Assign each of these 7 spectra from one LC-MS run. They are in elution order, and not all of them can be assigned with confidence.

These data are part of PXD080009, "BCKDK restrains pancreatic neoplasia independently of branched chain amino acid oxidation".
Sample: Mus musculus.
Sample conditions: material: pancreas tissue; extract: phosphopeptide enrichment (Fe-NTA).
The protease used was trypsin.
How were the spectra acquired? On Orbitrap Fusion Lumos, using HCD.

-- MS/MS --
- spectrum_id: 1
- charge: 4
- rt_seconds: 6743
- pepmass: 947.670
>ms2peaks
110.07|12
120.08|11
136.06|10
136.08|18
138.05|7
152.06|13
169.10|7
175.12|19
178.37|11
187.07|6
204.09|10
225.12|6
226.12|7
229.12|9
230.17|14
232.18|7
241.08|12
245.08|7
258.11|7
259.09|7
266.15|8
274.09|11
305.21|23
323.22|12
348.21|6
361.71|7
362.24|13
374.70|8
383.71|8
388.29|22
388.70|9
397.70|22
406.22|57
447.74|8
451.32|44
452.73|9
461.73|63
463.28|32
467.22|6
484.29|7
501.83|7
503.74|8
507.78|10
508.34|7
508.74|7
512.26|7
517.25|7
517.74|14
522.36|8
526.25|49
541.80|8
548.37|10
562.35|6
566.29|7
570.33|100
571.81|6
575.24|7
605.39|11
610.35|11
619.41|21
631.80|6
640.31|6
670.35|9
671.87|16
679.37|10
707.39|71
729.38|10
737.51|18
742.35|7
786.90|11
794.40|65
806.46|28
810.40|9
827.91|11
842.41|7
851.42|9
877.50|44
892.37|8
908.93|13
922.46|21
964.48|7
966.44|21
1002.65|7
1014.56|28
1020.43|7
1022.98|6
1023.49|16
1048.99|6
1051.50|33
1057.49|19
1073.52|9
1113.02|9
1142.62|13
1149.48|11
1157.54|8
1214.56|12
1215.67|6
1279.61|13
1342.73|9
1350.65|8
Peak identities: [(175.12, "y1"), (570.33, "y5"), (707.39, "y6"), (806.46, "y7"), (877.50, "y8"), (1014.56, "y9"), (507.78, "y9^2+"), (1142.62, "y10"), (571.81, "y10^2+"), (1342.73, "y12"), (671.87, "y12^2+"), (729.38, "y13^2+"), (786.90, "y14^2+"), (851.42, "y15^2+"), (908.93, "y16^2+"), (966.44, "y17^2+"), (1022.98, "y18^2+"), (362.24, "b1"), (463.28, "b2"), (610.35, "b3"), (892.37, "b5"), (1020.43, "b6"), (1149.48, "b7"), (842.41, "y15-18^2+"), (1057.49, "y19-98^2+"), (1214.56, "y22-98^2+"), (679.37, "b4-98"), (794.40, "b5-98"), (922.46, "b6-98"), (1051.50, "b7-98"), (1279.61, "b9-98"), (1350.65, "b10-98"), (169.10, "internal-PA"), (187.07, "internal-DA"), (229.12, "internal-LD"), (245.08, "internal-DE"), (258.11, "internal-QE"), (110.07, "imm H"), (120.08, "imm F"), (305.21, "cleaved tag")]
Potential peptides:
- (+304.21)-GTFS(+79.97)DQELDAQS(+79.97)LDDEDDSLQHAVHPALNR - very high
Molecular formula: C146[13C]7H238N42[15N]2O64P2 | Calculated mass: 3786.6372 Da | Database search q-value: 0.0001 | Order taken from the database: S4-D5, L8-S12, S19-L20, P26-N29

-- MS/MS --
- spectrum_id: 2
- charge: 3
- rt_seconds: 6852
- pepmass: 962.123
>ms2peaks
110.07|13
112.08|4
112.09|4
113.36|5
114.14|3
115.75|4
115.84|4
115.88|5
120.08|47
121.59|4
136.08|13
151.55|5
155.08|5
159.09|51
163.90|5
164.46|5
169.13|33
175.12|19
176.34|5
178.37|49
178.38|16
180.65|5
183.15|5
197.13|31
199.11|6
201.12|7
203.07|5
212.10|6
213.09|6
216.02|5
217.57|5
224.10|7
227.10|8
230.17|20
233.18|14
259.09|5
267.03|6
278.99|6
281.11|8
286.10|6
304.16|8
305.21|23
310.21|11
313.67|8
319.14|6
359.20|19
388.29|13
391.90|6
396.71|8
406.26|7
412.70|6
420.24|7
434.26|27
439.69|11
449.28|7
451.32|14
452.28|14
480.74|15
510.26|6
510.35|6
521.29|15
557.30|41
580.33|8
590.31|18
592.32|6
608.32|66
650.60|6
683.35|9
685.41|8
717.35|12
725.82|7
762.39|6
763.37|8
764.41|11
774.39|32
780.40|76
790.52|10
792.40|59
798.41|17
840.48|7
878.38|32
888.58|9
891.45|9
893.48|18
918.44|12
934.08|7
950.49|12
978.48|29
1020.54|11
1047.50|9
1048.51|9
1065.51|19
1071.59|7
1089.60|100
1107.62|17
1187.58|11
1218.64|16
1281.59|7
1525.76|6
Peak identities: [(175.12, "y1"), (359.20, "y3"), (557.30, "y5"), (878.38, "y8"), (439.69, "y8^2+"), (1187.58, "y11"), (434.26, "b1"), (521.29, "b2"), (608.32, "b3"), (792.40, "b5"), (978.48, "b6"), (1065.51, "b7"), (1281.59, "b9"), (313.67, "y6-98^2+"), (683.35, "y7-98"), (780.40, "y8-98"), (893.48, "y9-98"), (1089.60, "y11-98"), (1218.64, "y12-98"), (590.31, "b3-18"), (774.39, "b5-18"), (1047.50, "b7-18"), (406.26, "a1"), (580.33, "a3"), (764.41, "a5"), (950.49, "a6"), (155.08, "internal-PG"), (169.13, "internal-PV-28"), (197.13, "internal-PV"), (199.11, "internal-PT"), (201.12, "internal-SL"), (203.07, "internal-DS"), (227.10, "internal-EP"), (310.21, "internal-PVL"), (112.09, "imm R-17"), (159.09, "imm W"), (305.21, "cleaved tag"), (1048.51, "b7-18 isotope")]
Potential peptides:
- (+304.21)-ESSPSWSTDSSLEPVLPGS(+79.97)PTPSR - very high
Molecular formula: C115[13C]7H192N29[15N]2O47P | Calculated mass: 2883.3500 Da | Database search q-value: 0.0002 | Order taken from the database: P4-S5, T8-D9, S10-E13, P14-L16, P17-S19, P20-T21, P22-S23

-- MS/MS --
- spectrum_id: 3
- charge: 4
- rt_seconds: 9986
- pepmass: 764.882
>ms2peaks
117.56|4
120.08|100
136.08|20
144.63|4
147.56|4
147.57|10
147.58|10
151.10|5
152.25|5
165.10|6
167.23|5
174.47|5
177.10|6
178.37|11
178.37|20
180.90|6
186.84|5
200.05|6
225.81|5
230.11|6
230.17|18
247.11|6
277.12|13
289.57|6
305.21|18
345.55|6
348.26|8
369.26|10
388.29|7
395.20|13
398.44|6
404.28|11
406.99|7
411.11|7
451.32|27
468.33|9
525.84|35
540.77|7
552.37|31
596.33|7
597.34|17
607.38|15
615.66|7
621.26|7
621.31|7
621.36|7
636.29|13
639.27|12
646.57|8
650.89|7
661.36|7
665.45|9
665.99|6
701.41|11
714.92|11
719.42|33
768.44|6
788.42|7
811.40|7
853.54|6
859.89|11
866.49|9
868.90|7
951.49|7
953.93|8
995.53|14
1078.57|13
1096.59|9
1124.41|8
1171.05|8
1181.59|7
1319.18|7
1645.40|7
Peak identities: [(451.32, "y1"), (552.37, "y2"), (665.45, "y3"), (404.28, "b1"), (719.42, "b4"), (866.49, "b5"), (995.53, "b6"), (1096.59, "b7"), (701.41, "b4-18"), (1078.57, "b7-18"), (120.08, "imm F"), (305.21, "cleaved tag")]
Potential peptides:
- (+304.21)-VESVFETLVEDS(+79.97)PEEESTLTK(+304.21) - moderate
- (+304.21)-VESVFET(+79.97)LVEDSPEEESTLTK(+304.21) - very low
The site of the modification is ambiguous.

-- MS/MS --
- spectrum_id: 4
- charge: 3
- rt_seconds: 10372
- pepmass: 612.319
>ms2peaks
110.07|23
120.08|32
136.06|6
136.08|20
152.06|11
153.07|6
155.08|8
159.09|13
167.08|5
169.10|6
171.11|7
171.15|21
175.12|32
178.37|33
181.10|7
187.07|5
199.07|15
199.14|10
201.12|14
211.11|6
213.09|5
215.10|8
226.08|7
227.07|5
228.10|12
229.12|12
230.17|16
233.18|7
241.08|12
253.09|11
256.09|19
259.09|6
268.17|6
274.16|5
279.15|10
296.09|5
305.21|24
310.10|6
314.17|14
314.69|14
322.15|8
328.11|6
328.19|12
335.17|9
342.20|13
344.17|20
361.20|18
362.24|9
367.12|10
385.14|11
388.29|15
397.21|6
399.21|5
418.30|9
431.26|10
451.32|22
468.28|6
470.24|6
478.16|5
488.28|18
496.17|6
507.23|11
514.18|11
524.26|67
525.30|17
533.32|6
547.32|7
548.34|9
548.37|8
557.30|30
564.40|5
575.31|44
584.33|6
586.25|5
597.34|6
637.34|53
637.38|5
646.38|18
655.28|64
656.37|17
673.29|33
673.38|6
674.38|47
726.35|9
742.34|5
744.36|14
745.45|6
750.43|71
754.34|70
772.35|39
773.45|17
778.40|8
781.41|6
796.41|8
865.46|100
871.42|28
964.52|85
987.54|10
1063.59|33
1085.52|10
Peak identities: [(175.12, "y1"), (361.20, "y2"), (524.26, "y3"), (637.34, "y4"), (750.43, "y5"), (865.46, "y6"), (964.52, "y7"), (1063.59, "y8"), (362.24, "b1"), (586.25, "b3"), (673.29, "b4"), (772.35, "b5"), (871.42, "b6"), (1085.52, "b8"), (344.17, "y2-17"), (507.23, "y3-17"), (431.26, "b2-98"), (488.28, "b3-98"), (575.31, "b4-98"), (655.28, "b4-18"), (674.38, "b5-98"), (754.34, "b5-18"), (773.45, "b6-98"), (987.54, "b8-98"), (744.36, "a5"), (171.15, "internal-VV-28"), (199.14, "internal-VV"), (201.12, "internal-DL-28"), (215.10, "internal-VD"), (229.12, "internal-DL"), (314.17, "internal-VVD"), (328.19, "internal-VDL"), (342.20, "internal-DLL"), (136.08, "imm Y"), (159.09, "imm W"), (305.21, "cleaved tag")]
Potential peptides:
- (+304.21)-GS(+79.97)GSVVVDLLYWR - very high
Molecular formula: C75[13C]7H129N18[15N]2O25P | Calculated mass: 1833.9351 Da | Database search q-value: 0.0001 | Order taken from the database: S2-G3

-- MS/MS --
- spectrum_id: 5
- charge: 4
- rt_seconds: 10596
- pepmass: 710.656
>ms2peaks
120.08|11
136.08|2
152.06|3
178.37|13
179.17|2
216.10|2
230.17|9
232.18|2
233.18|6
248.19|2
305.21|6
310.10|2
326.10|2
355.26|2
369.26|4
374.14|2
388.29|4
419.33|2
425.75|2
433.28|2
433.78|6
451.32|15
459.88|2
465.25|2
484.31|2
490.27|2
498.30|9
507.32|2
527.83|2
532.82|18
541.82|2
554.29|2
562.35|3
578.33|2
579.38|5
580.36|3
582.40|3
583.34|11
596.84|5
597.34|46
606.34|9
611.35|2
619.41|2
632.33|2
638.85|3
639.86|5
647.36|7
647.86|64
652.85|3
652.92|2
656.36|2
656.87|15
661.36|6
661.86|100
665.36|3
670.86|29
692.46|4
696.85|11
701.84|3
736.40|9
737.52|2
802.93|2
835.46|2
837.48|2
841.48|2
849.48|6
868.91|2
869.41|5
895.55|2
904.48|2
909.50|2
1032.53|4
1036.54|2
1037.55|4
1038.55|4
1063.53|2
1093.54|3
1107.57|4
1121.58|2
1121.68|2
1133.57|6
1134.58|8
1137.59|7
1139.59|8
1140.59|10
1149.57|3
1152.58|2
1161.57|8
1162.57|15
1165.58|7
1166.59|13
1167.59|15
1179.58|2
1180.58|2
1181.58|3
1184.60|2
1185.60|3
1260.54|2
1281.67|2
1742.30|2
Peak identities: [(451.32, "y1"), (579.38, "y2"), (692.46, "y3"), (1121.68, "y7"), (465.25, "b1"), (578.33, "b2"), (665.36, "b3"), (736.40, "b4"), (849.48, "b5"), (1107.57, "b7"), (562.35, "y2-17"), (305.21, "cleaved tag")]
Potential peptides:
- (+304.21)-C(+57.02)LSALEELGTLQVTSQILQK(+304.21) - high
Molecular formula: C112[13C]14H217N27[15N]4O39S | Calculated mass: 2838.6022 Da | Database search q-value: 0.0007 | Order taken from the database: L8-V13, T14-I17

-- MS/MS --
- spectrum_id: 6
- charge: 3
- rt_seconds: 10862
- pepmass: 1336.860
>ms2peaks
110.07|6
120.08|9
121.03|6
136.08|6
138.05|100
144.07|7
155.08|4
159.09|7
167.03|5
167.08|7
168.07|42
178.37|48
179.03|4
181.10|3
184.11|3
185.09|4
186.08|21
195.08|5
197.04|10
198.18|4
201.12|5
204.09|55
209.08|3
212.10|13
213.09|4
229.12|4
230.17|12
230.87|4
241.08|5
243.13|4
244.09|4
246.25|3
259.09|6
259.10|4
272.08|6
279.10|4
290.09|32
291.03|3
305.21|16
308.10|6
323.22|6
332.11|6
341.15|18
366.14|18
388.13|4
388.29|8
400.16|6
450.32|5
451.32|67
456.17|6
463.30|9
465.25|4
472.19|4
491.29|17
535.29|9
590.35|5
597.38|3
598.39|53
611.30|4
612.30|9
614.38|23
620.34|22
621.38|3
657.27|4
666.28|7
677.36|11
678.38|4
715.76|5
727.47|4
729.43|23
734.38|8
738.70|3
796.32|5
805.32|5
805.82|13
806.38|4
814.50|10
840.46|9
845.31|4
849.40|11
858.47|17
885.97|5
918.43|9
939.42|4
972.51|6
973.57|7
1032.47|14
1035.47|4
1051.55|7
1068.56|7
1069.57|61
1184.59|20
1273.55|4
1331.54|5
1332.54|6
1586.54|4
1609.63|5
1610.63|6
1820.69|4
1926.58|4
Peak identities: [(451.32, "y1"), (598.39, "y2"), (729.43, "y3"), (858.47, "y4"), (972.51, "y5"), (1069.57, "y6"), (535.29, "y6^2+"), (1184.59, "y7"), (491.29, "b1"), (620.34, "b2"), (677.36, "b3"), (734.38, "b4"), (849.40, "b5"), (840.46, "y4-18"), (1051.55, "y6-18"), (806.38, "y11-17^2+"), (918.43, "b6-98"), (1032.47, "b7-98"), (1820.69, "b13-98"), (463.30, "a1"), (244.09, "internal-EGG"), (259.10, "internal-SNG"), (332.11, "internal-ESD"), (341.15, "internal-PNE"), (456.17, "internal-DPNE"), (472.19, "internal-PNEM"), (120.08, "imm F"), (136.08, "imm Y"), (159.09, "imm W"), (305.21, "cleaved tag")]
Potential peptides:
- (+304.21)-WEGGDS(+79.97)NS(+79.97)DDYDLESDMSNGWDPNEMFK(+304.21) - low
- (+304.21)-WEGGDS(+79.97)NSDDY(+79.97)DLESDMSNGWDPNEMFK(+304.21) - very low
- (+304.21)-WEGGDS(+79.97)NSDDYDLES(+79.97)DMSNGWDPNEMFK(+304.21) - very low
- (+304.21)-WEGGDS(+79.97)NSDDYDLESDMS(+79.97)NGWDPNEMFK(+304.21) - very low
The site of the modification is ambiguous.

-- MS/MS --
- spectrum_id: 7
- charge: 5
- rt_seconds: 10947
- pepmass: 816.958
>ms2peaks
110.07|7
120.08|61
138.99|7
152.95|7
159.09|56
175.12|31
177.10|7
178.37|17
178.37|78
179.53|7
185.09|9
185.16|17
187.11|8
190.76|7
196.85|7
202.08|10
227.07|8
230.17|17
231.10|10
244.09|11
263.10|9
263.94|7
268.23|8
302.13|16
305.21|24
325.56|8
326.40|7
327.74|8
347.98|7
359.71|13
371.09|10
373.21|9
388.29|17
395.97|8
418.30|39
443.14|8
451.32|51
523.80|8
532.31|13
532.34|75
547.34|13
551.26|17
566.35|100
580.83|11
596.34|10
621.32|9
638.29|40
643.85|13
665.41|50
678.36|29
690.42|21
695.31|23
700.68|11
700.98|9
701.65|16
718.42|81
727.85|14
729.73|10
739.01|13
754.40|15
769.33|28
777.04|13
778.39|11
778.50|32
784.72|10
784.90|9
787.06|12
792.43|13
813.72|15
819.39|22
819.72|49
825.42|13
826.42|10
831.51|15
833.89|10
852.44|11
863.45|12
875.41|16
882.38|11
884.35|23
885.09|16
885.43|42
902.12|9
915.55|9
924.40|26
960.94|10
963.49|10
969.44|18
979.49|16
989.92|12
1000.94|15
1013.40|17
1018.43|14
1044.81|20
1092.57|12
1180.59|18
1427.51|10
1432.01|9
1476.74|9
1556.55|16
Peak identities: [(175.12, "y1"), (551.26, "y4"), (638.29, "y5"), (769.33, "y6"), (884.35, "y7"), (1013.40, "y8"), (418.30, "b1"), (532.34, "b2"), (718.42, "b3"), (831.51, "b4"), (1427.51, "y12-98"), (1556.55, "y13-98"), (690.42, "a3"), (302.13, "internal-SVD"), (863.45, "internal-K(+304.21)DWE"), (120.08, "imm F"), (159.09, "imm W"), (305.21, "cleaved tag")]
Potential peptides:
- (+304.21)-LNWLSVDFNNWK(+304.21)DWEDDS(+79.97)DEDMSNFDR - low
- (+304.21)-LNWLS(+79.97)VDFNNWK(+304.21)DWEDDSDEDMSNFDR - very low
The site of the modification is ambiguous.